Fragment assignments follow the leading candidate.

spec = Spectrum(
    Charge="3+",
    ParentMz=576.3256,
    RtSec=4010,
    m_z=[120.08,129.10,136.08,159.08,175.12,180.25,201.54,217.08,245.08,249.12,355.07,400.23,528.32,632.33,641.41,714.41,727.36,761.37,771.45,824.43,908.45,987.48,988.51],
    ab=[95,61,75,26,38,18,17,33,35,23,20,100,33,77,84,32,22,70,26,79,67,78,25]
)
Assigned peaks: 136.08: Imm-Y, 159.08: a2, 175.12: y1, 400.23: y3, 528.32: y4, 641.41: y5, 714.41: y12^2+, 824.43: b8, 987.48: b9
Plausible peptides:
1) DAIARPEAYVLKPQR (99%)
Calculated monoisotopic mass: 1725.9526 Da
Precursor mass error: +1.4 ppm
Cleavages seen: 7 of 14
Source protein: Glutathione synthetase (CHLRE_17g708800v5, A0A2K3CPI0)
Position in protein: 375-389

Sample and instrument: Sample species: Chlamydomonas reinhardtii. Sample conditions: material: soluble secretome of mating gametes; extract: SDS-PAGE gel slice, tryptic digest. Proteins were digested with trypsin. Acquired on Orbitrap Fusion.